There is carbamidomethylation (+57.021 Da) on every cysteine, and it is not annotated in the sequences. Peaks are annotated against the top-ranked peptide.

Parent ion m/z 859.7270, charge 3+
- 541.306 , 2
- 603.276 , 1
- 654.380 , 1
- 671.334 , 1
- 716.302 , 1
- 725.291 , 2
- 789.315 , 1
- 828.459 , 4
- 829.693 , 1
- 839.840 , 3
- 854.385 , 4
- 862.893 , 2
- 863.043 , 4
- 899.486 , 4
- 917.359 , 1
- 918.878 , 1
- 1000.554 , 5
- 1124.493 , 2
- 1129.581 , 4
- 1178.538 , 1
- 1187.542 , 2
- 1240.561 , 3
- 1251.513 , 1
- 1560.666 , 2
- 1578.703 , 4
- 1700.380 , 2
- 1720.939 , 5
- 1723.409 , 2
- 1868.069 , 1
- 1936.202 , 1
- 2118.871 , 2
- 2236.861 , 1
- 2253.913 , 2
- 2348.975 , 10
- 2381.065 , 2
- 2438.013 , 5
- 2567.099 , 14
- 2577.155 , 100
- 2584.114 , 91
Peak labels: y5 541.306 | y8 828.459 | y9 899.486 | y10 1000.554 | y11 1129.581 | y14 1578.703 | y22(2+) 1240.561 | b6 671.334 | b13(2+) 789.315 | b14(2+) 839.840 | b16(2+) 918.878 | y14-H2O 1560.666 | b8-NH3 854.385 | p 2577.155
What it could be:
  PTETNKAEQCCEETASSISLHGK, high, 90%
Molecular formula: C103H169N31O42S2
Calculated monoisotopic mass: 2576.1483 Da
Intensity explained: 46%
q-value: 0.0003
Protein: Complement component C9 (C9, P02748)
Location: 245-267
Taxon: Homo sapiens
Termini: one end was not made by the enzyme

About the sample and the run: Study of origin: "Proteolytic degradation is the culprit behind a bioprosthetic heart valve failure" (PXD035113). Source species: Homo sapiens. The peptides come from proteins digested with trypsin. MS used: maXis.